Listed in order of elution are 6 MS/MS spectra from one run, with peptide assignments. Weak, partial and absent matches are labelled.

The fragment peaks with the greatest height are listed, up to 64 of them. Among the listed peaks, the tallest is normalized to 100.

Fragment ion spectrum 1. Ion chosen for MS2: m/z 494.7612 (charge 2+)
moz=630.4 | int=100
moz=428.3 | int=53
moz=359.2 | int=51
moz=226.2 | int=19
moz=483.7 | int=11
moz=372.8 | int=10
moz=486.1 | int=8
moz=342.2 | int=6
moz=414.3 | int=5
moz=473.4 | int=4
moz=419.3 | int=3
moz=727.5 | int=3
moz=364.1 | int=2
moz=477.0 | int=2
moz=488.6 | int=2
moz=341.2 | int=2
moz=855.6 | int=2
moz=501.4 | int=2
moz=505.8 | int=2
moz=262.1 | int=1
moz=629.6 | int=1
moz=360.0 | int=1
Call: [TMT6plex]-LASEPQD
Match probability: 0.90
Not ruled out: [TMT6plex]-IASEPQD, 0.10
The I/L forms fit the peaks equally well.
Mods: a TMT 6/10/11-plex tag on the N-terminus
Formula: C39[13C]4H70N9[15N]O16
Precursor mass error: +0.3 ppm
Neutral mass: 987.508 Da
Stretches of unproven order: L1-A2
Labelled peaks, assuming the first:
moz=630.4 | int=100 | assignment=b4
moz=428.3 | int=53 | assignment=?
moz=359.2 | int=51 | assignment=y3
moz=226.2 | int=19 | assignment=?
moz=483.7 | int=11 | assignment=?
moz=372.8 | int=10 | assignment=?
moz=486.1 | int=8 | assignment=precursor-H2O++
moz=342.2 | int=6 | assignment=y3-NH3
moz=414.3 | int=5 | assignment=b2
moz=473.4 | int=4 | assignment=a3
moz=419.3 | int=3 | assignment=?
moz=727.5 | int=3 | assignment=b5
moz=364.1 | int=2 | assignment=?
moz=477.0 | int=2 | assignment=?
moz=488.6 | int=2 | assignment=?
moz=341.2 | int=2 | assignment=y3-H2O
moz=855.6 | int=2 | assignment=b6
moz=501.4 | int=2 | assignment=b3
moz=505.8 | int=2 | assignment=?
moz=262.1 | int=1 | assignment=y2
moz=629.6 | int=1 | assignment=?
moz=360.0 | int=1 | assignment=y3 isotope

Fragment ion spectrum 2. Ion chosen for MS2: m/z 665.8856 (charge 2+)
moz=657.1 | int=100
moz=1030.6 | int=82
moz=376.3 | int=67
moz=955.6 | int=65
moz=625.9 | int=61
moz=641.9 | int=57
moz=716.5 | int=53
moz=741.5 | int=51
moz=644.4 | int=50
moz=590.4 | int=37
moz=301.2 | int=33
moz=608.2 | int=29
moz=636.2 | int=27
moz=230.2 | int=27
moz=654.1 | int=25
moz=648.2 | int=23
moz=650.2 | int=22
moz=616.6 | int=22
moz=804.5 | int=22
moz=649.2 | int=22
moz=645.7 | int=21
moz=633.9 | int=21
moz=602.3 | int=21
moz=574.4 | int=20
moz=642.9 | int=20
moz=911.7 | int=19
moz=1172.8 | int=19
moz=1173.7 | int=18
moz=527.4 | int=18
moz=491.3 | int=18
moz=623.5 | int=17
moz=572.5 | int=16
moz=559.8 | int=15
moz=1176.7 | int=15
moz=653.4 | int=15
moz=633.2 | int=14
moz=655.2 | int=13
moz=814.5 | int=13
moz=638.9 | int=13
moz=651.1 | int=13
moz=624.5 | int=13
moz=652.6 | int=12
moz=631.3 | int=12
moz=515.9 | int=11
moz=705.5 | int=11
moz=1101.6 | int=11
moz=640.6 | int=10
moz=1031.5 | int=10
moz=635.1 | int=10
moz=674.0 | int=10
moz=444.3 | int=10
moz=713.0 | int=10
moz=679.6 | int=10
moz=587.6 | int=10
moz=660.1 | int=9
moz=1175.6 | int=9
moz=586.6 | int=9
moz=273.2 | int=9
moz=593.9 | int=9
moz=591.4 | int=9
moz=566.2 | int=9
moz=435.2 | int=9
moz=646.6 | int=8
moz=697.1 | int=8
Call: [TMT6plex]-APQ[Deamidated]VDVDK[TMT6plex]
Match probability: 0.98
Mods: a TMT 6/10/11-plex tag on the N-terminus, deamidation on Q3 and a TMT 6/10/11-plex tag on K8
Formula: C53[13C]8H101N11[15N]2O19
Precursor mass error: +1.6 ppm
Neutral mass: 1329.757 Da
Stretches of unproven order: P2-Q3
Labelled peaks:
moz=657.1 | int=100 | assignment=precursor-H2O++
moz=1030.6 | int=82 | assignment=y7
moz=376.3 | int=67 | assignment=y1
moz=955.6 | int=65 | assignment=b7
moz=625.9 | int=61 | assignment=?
moz=641.9 | int=57 | assignment=?
moz=716.5 | int=53 | assignment=?
moz=741.5 | int=51 | assignment=b5
moz=644.4 | int=50 | assignment=?
moz=590.4 | int=37 | assignment=y3
moz=301.2 | int=33 | assignment=b1
moz=608.2 | int=29 | assignment=?
moz=636.2 | int=27 | assignment=?
moz=230.2 | int=27 | assignment=?
moz=654.1 | int=25 | assignment=?
moz=648.2 | int=23 | assignment=?
moz=650.2 | int=22 | assignment=?
moz=616.6 | int=22 | assignment=?
moz=804.5 | int=22 | assignment=y5
moz=649.2 | int=22 | assignment=?
moz=645.7 | int=21 | assignment=?
moz=633.9 | int=21 | assignment=?
moz=602.3 | int=21 | assignment=?
moz=574.4 | int=20 | assignment=?
moz=642.9 | int=20 | assignment=?
moz=911.7 | int=19 | assignment=?
moz=1172.8 | int=19 | assignment=?
moz=1173.7 | int=18 | assignment=?
moz=527.4 | int=18 | assignment=b3
moz=491.3 | int=18 | assignment=y2
moz=623.5 | int=17 | assignment=?
moz=572.5 | int=16 | assignment=?
moz=559.8 | int=15 | assignment=?
moz=1176.7 | int=15 | assignment=?
moz=653.4 | int=15 | assignment=?
moz=633.2 | int=14 | assignment=?
moz=655.2 | int=13 | assignment=?
moz=814.5 | int=13 | assignment=?
moz=638.9 | int=13 | assignment=?
moz=651.1 | int=13 | assignment=?
moz=624.5 | int=13 | assignment=?
moz=652.6 | int=12 | assignment=?
moz=631.3 | int=12 | assignment=?
moz=515.9 | int=11 | assignment=y7++
moz=705.5 | int=11 | assignment=y4
moz=1101.6 | int=11 | assignment=?
moz=640.6 | int=10 | assignment=?
moz=1031.5 | int=10 | assignment=y7 isotope
moz=635.1 | int=10 | assignment=?
moz=674.0 | int=10 | assignment=?
moz=444.3 | int=10 | assignment=?
moz=713.0 | int=10 | assignment=?
moz=679.6 | int=10 | assignment=?
moz=587.6 | int=10 | assignment=?
moz=660.1 | int=9 | assignment=?
moz=1175.6 | int=9 | assignment=?
moz=586.6 | int=9 | assignment=?
moz=273.2 | int=9 | assignment=a1
moz=593.9 | int=9 | assignment=?
moz=591.4 | int=9 | assignment=y3 isotope
moz=566.2 | int=9 | assignment=?
moz=435.2 | int=9 | assignment=?
moz=646.6 | int=8 | assignment=?
moz=697.1 | int=8 | assignment=?

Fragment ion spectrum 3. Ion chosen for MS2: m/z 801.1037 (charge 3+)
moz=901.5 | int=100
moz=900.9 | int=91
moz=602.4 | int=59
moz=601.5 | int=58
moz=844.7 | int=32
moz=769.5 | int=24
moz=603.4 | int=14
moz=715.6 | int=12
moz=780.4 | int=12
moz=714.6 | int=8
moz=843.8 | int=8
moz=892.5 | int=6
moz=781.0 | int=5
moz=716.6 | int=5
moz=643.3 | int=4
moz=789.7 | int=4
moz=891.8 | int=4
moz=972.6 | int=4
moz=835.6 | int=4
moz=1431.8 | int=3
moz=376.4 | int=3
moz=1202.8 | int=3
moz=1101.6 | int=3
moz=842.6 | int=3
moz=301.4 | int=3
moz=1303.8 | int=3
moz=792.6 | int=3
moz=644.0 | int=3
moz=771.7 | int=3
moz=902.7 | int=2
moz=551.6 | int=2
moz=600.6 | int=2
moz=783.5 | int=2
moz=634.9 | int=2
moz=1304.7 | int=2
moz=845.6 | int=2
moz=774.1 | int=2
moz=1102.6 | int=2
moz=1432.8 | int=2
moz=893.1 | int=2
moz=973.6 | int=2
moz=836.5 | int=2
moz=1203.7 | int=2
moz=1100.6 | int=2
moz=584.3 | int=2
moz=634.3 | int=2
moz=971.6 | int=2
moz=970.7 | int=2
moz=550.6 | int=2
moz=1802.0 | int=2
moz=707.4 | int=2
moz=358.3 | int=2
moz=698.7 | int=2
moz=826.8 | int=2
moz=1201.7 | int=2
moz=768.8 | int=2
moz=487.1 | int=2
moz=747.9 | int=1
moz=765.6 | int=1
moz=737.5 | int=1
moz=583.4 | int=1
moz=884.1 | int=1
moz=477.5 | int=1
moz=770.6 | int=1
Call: [TMT6plex]-VMQQQ[Deamidated]QQTTQQQLPQK[TMT6plex]
Match probability: 0.40
Not ruled out: [TMT6plex]-VMQQ[Deamidated]QQQTTQQQLPQK[TMT6plex], 0.15; [TMT6plex]-VMQ[Deamidated]QQQQTTQQQLPQK[TMT6plex], 0.15; [TMT6plex]-VMQQQQ[Deamidated]QTTQQQLPQK[TMT6plex], 0.10; anything else, 0.20
Localization is not certain.
Neutral mass: 2400.289 Da
Labelled peaks, assuming the first:
moz=901.5 | int=100 | assignment=?
moz=900.9 | int=91 | assignment=b13++
moz=602.4 | int=59 | assignment=?
moz=601.5 | int=58 | assignment=y3
moz=844.7 | int=32 | assignment=b12++
moz=769.5 | int=24 | assignment=?
moz=603.4 | int=14 | assignment=?
moz=715.6 | int=12 | assignment=?
moz=780.4 | int=12 | assignment=b11++
moz=714.6 | int=8 | assignment=y4
moz=843.8 | int=8 | assignment=y12++
moz=892.5 | int=6 | assignment=?
moz=781.0 | int=5 | assignment=?
moz=716.6 | int=5 | assignment=?
moz=643.3 | int=4 | assignment=?
moz=789.7 | int=4 | assignment=?
moz=891.8 | int=4 | assignment=?
moz=972.6 | int=4 | assignment=?
moz=835.6 | int=4 | assignment=?
moz=1431.8 | int=3 | assignment=b10
moz=376.4 | int=3 | assignment=y1
moz=1202.8 | int=3 | assignment=b8
moz=1101.6 | int=3 | assignment=b7
moz=842.6 | int=3 | assignment=y5
moz=301.4 | int=3 | assignment=?
moz=1303.8 | int=3 | assignment=b9
moz=792.6 | int=3 | assignment=?
moz=644.0 | int=3 | assignment=?
moz=771.7 | int=3 | assignment=?
moz=902.7 | int=2 | assignment=?
moz=551.6 | int=2 | assignment=?
moz=600.6 | int=2 | assignment=y8++
moz=783.5 | int=2 | assignment=?
moz=634.9 | int=2 | assignment=?
moz=1304.7 | int=2 | assignment=b9 isotope
moz=845.6 | int=2 | assignment=?
moz=774.1 | int=2 | assignment=?
moz=1102.6 | int=2 | assignment=b7 isotope
moz=1432.8 | int=2 | assignment=b10 isotope
moz=893.1 | int=2 | assignment=?
moz=973.6 | int=2 | assignment=?
moz=836.5 | int=2 | assignment=?
moz=1203.7 | int=2 | assignment=b8 isotope
moz=1100.6 | int=2 | assignment=?
moz=584.3 | int=2 | assignment=?
moz=634.3 | int=2 | assignment=?
moz=971.6 | int=2 | assignment=?
moz=970.7 | int=2 | assignment=?
moz=550.6 | int=2 | assignment=?
moz=1802.0 | int=2 | assignment=?
moz=707.4 | int=2 | assignment=?
moz=358.3 | int=2 | assignment=?
moz=698.7 | int=2 | assignment=?
moz=826.8 | int=2 | assignment=?
moz=1201.7 | int=2 | assignment=?
moz=768.8 | int=2 | assignment=?
moz=487.1 | int=2 | assignment=?
moz=747.9 | int=1 | assignment=?
moz=765.6 | int=1 | assignment=?
moz=737.5 | int=1 | assignment=?
moz=583.4 | int=1 | assignment=?
moz=884.1 | int=1 | assignment=?
moz=477.5 | int=1 | assignment=?
moz=770.6 | int=1 | assignment=?

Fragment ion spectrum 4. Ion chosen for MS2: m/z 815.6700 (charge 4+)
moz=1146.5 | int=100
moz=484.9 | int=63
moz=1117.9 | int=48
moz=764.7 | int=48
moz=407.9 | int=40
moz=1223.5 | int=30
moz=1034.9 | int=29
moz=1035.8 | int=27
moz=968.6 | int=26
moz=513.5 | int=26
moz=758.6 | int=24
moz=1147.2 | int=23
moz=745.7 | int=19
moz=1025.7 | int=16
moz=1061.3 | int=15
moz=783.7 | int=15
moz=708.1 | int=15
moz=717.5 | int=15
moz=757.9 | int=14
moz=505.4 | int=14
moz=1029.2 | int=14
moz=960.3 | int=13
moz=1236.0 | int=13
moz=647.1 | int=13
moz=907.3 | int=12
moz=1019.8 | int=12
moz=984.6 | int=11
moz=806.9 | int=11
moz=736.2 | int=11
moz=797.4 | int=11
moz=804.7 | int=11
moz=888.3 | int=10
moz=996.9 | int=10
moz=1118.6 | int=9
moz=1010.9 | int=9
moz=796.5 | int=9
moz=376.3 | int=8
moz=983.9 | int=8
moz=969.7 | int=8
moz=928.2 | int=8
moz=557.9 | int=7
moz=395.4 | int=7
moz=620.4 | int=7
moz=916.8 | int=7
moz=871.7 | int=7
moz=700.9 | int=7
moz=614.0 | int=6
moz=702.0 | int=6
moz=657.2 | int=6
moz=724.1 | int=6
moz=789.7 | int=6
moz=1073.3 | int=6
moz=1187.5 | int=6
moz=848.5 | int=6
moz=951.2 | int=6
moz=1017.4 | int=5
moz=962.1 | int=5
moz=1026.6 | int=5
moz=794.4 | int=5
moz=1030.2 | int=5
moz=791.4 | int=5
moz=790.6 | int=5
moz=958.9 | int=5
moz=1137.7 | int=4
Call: [TMT6plex]-AMK[TMT6plex]PPGGESSNLFGSPEEATPSSRPN[Deamidated]R
Match probability: 0.80
Not ruled out: anything else, 0.20
Neutral mass: 3258.651 Da
Labelled peaks:
moz=1146.5 | int=100 | assignment=?
moz=484.9 | int=63 | assignment=?
moz=1117.9 | int=48 | assignment=?
moz=764.7 | int=48 | assignment=?
moz=407.9 | int=40 | assignment=y7++
moz=1223.5 | int=30 | assignment=b20++
moz=1034.9 | int=29 | assignment=?
moz=1035.8 | int=27 | assignment=?
moz=968.6 | int=26 | assignment=?
moz=513.5 | int=26 | assignment=?
moz=758.6 | int=24 | assignment=?
moz=1147.2 | int=23 | assignment=?
moz=745.7 | int=19 | assignment=?
moz=1025.7 | int=16 | assignment=?
moz=1061.3 | int=15 | assignment=?
moz=783.7 | int=15 | assignment=?
moz=708.1 | int=15 | assignment=?
moz=717.5 | int=15 | assignment=y6
moz=757.9 | int=14 | assignment=b11++
moz=505.4 | int=14 | assignment=?
moz=1029.2 | int=14 | assignment=?
moz=960.3 | int=13 | assignment=b15++
moz=1236.0 | int=13 | assignment=y24++
moz=647.1 | int=13 | assignment=?
moz=907.3 | int=12 | assignment=?
moz=1019.8 | int=12 | assignment=?
moz=984.6 | int=11 | assignment=?
moz=806.9 | int=11 | assignment=?
moz=736.2 | int=11 | assignment=?
moz=797.4 | int=11 | assignment=y7-NH3
moz=804.7 | int=11 | assignment=?
moz=888.3 | int=10 | assignment=b13++
moz=996.9 | int=10 | assignment=?
moz=1118.6 | int=9 | assignment=?
moz=1010.9 | int=9 | assignment=?
moz=796.5 | int=9 | assignment=y7-H2O
moz=376.3 | int=8 | assignment=?
moz=983.9 | int=8 | assignment=?
moz=969.7 | int=8 | assignment=?
moz=928.2 | int=8 | assignment=?
moz=557.9 | int=7 | assignment=?
moz=395.4 | int=7 | assignment=b3++
moz=620.4 | int=7 | assignment=?
moz=916.8 | int=7 | assignment=b14++
moz=871.7 | int=7 | assignment=?
moz=700.9 | int=7 | assignment=b10++
moz=614.0 | int=6 | assignment=?
moz=702.0 | int=6 | assignment=?
moz=657.2 | int=6 | assignment=?
moz=724.1 | int=6 | assignment=?
moz=789.7 | int=6 | assignment=b3
moz=1073.3 | int=6 | assignment=?
moz=1187.5 | int=6 | assignment=y23++
moz=848.5 | int=6 | assignment=?
moz=951.2 | int=6 | assignment=b15-H2O++
moz=1017.4 | int=5 | assignment=y19++
moz=962.1 | int=5 | assignment=?
moz=1026.6 | int=5 | assignment=?
moz=794.4 | int=5 | assignment=?
moz=1030.2 | int=5 | assignment=?
moz=791.4 | int=5 | assignment=?
moz=790.6 | int=5 | assignment=?
moz=958.9 | int=5 | assignment=?
moz=1137.7 | int=4 | assignment=b18++

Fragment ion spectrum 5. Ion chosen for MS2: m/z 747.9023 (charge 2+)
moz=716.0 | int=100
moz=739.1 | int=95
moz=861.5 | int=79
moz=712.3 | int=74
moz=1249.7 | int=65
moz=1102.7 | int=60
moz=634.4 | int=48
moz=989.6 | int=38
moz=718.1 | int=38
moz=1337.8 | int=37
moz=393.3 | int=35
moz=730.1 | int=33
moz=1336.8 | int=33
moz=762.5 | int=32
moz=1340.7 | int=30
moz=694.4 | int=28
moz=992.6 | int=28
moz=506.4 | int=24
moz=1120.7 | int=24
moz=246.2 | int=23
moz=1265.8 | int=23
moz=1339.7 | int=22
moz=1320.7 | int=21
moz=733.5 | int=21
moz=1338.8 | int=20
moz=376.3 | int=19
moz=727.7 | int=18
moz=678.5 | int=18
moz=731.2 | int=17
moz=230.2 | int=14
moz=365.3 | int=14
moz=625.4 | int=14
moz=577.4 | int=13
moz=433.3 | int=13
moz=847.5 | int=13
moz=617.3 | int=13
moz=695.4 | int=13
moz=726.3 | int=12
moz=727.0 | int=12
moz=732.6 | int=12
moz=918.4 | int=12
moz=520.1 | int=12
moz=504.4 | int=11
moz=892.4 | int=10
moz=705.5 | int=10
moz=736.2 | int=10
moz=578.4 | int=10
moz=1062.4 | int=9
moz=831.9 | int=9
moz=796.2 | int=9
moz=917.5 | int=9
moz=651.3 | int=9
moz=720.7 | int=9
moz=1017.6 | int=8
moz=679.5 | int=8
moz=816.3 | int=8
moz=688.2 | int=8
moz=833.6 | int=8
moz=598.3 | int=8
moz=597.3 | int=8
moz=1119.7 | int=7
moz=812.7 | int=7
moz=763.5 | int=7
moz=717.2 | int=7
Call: [TMT6plex]-YLQQVMQEAR
Match probability: 0.99
Mods: a TMT 6/10/11-plex tag on the N-terminus
Formula: C62[13C]4H108N17[15N]O19S
Precursor mass error: +2.5 ppm
Neutral mass: 1493.790 Da
Stretches of unproven order: none
Labelled peaks:
moz=716.0 | int=100 | assignment=?
moz=739.1 | int=95 | assignment=precursor-H2O++
moz=861.5 | int=79 | assignment=y7 or b5
moz=712.3 | int=74 | assignment=?
moz=1249.7 | int=65 | assignment=b8
moz=1102.7 | int=60 | assignment=y9
moz=634.4 | int=48 | assignment=y5
moz=989.6 | int=38 | assignment=y8
moz=718.1 | int=38 | assignment=?
moz=1337.8 | int=37 | assignment=?
moz=393.3 | int=35 | assignment=b1
moz=730.1 | int=33 | assignment=?
moz=1336.8 | int=33 | assignment=?
moz=762.5 | int=32 | assignment=b4
moz=1340.7 | int=30 | assignment=?
moz=694.4 | int=28 | assignment=?
moz=992.6 | int=28 | assignment=b6
moz=506.4 | int=24 | assignment=b2
moz=1120.7 | int=24 | assignment=b7
moz=246.2 | int=23 | assignment=y2
moz=1265.8 | int=23 | assignment=?
moz=1339.7 | int=22 | assignment=?
moz=1320.7 | int=21 | assignment=b9
moz=733.5 | int=21 | assignment=y6
moz=1338.8 | int=20 | assignment=?
moz=376.3 | int=19 | assignment=?
moz=727.7 | int=18 | assignment=?
moz=678.5 | int=18 | assignment=?
moz=731.2 | int=17 | assignment=?
moz=230.2 | int=14 | assignment=?
moz=365.3 | int=14 | assignment=a1
moz=625.4 | int=14 | assignment=?
moz=577.4 | int=13 | assignment=?
moz=433.3 | int=13 | assignment=?
moz=847.5 | int=13 | assignment=?
moz=617.3 | int=13 | assignment=b3-NH3 or y5-NH3
moz=695.4 | int=13 | assignment=?
moz=726.3 | int=12 | assignment=?
moz=727.0 | int=12 | assignment=?
moz=732.6 | int=12 | assignment=?
moz=918.4 | int=12 | assignment=?
moz=520.1 | int=12 | assignment=?
moz=504.4 | int=11 | assignment=?
moz=892.4 | int=10 | assignment=?
moz=705.5 | int=10 | assignment=?
moz=736.2 | int=10 | assignment=?
moz=578.4 | int=10 | assignment=?
moz=1062.4 | int=9 | assignment=?
moz=831.9 | int=9 | assignment=?
moz=796.2 | int=9 | assignment=?
moz=917.5 | int=9 | assignment=?
moz=651.3 | int=9 | assignment=?
moz=720.7 | int=9 | assignment=?
moz=1017.6 | int=8 | assignment=?
moz=679.5 | int=8 | assignment=?
moz=816.3 | int=8 | assignment=?
moz=688.2 | int=8 | assignment=?
moz=833.6 | int=8 | assignment=a5
moz=598.3 | int=8 | assignment=?
moz=597.3 | int=8 | assignment=?
moz=1119.7 | int=7 | assignment=?
moz=812.7 | int=7 | assignment=?
moz=763.5 | int=7 | assignment=b4 isotope
moz=717.2 | int=7 | assignment=?

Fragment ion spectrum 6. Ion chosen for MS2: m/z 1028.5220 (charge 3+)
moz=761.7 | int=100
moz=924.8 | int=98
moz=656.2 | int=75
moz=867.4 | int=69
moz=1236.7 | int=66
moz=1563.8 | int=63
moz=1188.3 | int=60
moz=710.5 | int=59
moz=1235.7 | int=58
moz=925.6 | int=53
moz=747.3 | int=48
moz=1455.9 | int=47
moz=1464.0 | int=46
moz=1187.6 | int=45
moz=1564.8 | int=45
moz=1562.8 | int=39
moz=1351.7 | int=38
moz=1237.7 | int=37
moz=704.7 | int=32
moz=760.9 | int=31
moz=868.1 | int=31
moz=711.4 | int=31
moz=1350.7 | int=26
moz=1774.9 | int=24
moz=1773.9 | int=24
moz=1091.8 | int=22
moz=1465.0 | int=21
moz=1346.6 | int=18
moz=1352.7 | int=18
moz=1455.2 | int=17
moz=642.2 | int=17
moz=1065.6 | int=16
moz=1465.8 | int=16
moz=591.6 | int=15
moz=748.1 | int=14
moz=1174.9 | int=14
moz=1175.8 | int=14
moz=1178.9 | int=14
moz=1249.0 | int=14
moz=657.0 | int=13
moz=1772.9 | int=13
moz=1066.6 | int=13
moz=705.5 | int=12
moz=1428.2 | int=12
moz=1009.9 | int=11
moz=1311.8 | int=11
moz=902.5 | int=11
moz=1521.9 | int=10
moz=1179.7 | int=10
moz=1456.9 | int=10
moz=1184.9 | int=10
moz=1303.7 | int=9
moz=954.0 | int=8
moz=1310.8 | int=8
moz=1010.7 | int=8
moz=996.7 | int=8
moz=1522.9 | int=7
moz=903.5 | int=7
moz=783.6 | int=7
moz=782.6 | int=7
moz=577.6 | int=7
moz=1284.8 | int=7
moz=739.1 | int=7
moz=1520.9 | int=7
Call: [TMT6plex]-YTTDN[Deamidated]K[TMT6plex]EPIPDDGIYWQANLDR
Match probability: 0.80
Not ruled out: anything else, 0.20
Neutral mass: 3082.544 Da
Labelled peaks:
moz=761.7 | int=100 | assignment=b9++
moz=924.8 | int=98 | assignment=b12++
moz=656.2 | int=75 | assignment=?
moz=867.4 | int=69 | assignment=b11++
moz=1236.7 | int=66 | assignment=?
moz=1563.8 | int=63 | assignment=?
moz=1188.3 | int=60 | assignment=?
moz=710.5 | int=59 | assignment=b4
moz=1235.7 | int=58 | assignment=y10
moz=925.6 | int=53 | assignment=?
moz=747.3 | int=48 | assignment=?
moz=1455.9 | int=47 | assignment=?
moz=1464.0 | int=46 | assignment=?
moz=1187.6 | int=45 | assignment=y18++
moz=1564.8 | int=45 | assignment=?
moz=1562.8 | int=39 | assignment=y13
moz=1351.7 | int=38 | assignment=?
moz=1237.7 | int=37 | assignment=?
moz=704.7 | int=32 | assignment=?
moz=760.9 | int=31 | assignment=?
moz=868.1 | int=31 | assignment=?
moz=711.4 | int=31 | assignment=b4 isotope
moz=1350.7 | int=26 | assignment=y11
moz=1774.9 | int=24 | assignment=?
moz=1773.9 | int=24 | assignment=?
moz=1091.8 | int=22 | assignment=b15++
moz=1465.0 | int=21 | assignment=?
moz=1346.6 | int=18 | assignment=y21++
moz=1352.7 | int=18 | assignment=?
moz=1455.2 | int=17 | assignment=b21++
moz=642.2 | int=17 | assignment=?
moz=1065.6 | int=16 | assignment=y8
moz=1465.8 | int=16 | assignment=?
moz=591.6 | int=15 | assignment=?
moz=748.1 | int=14 | assignment=?
moz=1174.9 | int=14 | assignment=?
moz=1175.8 | int=14 | assignment=?
moz=1178.9 | int=14 | assignment=y18-H2O++ or y9
moz=1249.0 | int=14 | assignment=b17++
moz=657.0 | int=13 | assignment=?
moz=1772.9 | int=13 | assignment=y15
moz=1066.6 | int=13 | assignment=y8 isotope
moz=705.5 | int=12 | assignment=?
moz=1428.2 | int=12 | assignment=?
moz=1009.9 | int=11 | assignment=b14++
moz=1311.8 | int=11 | assignment=b7
moz=902.5 | int=11 | assignment=y7
moz=1521.9 | int=10 | assignment=b9
moz=1179.7 | int=10 | assignment=?
moz=1456.9 | int=10 | assignment=?
moz=1184.9 | int=10 | assignment=b16++
moz=1303.7 | int=9 | assignment=?
moz=954.0 | int=8 | assignment=?
moz=1310.8 | int=8 | assignment=?
moz=1010.7 | int=8 | assignment=?
moz=996.7 | int=8 | assignment=?
moz=1522.9 | int=7 | assignment=b9 isotope
moz=903.5 | int=7 | assignment=y7 isotope
moz=783.6 | int=7 | assignment=?
moz=782.6 | int=7 | assignment=?
moz=577.6 | int=7 | assignment=?
moz=1284.8 | int=7 | assignment=?
moz=739.1 | int=7 | assignment=?
moz=1520.9 | int=7 | assignment=?

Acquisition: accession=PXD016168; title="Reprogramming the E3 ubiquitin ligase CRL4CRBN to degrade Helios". Species sampled: Homo sapiens. Peptides were produced with trypsin as the protease. Mass spectrometer Orbitrap Fusion Lumos, fragmentation CID. Fragment masses are of low resolution, good to about 0.5 m/z.